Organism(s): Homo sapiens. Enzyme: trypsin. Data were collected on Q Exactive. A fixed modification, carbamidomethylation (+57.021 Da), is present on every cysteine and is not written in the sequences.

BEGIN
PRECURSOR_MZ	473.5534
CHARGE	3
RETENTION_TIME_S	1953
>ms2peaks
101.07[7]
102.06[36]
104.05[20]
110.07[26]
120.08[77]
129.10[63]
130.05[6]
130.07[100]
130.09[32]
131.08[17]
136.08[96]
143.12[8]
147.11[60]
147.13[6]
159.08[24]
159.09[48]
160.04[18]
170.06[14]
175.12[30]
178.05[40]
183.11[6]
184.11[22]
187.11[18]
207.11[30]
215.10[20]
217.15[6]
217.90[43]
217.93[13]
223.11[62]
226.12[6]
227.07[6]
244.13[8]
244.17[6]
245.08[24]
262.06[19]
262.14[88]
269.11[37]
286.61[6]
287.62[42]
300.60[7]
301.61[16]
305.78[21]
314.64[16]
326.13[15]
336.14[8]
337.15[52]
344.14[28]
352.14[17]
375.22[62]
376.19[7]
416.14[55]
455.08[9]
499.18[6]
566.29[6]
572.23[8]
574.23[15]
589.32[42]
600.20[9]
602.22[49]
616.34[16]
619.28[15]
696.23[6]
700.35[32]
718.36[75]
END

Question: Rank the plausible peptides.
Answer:
  MHM(+15.99)WVEDVLDK	98%

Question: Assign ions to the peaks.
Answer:
147.11 y1
262.14 y2
375.22 y3
589.32 y5
718.36 y6
269.11 b2
416.14 b3
602.22 b4
301.61 b4 2+
129.10 y1-H2O
130.09 y1-NH3
244.13 y2-H2O
700.35 y6-H2O
352.14 b3-CH4SO
574.23 a4
326.13 int(VED-H2O)
344.14 int(VED)
102.06 E immonium
104.05 M immonium
110.07 H immonium
159.09 W immonium

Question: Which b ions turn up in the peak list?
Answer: b2, b3 and b4.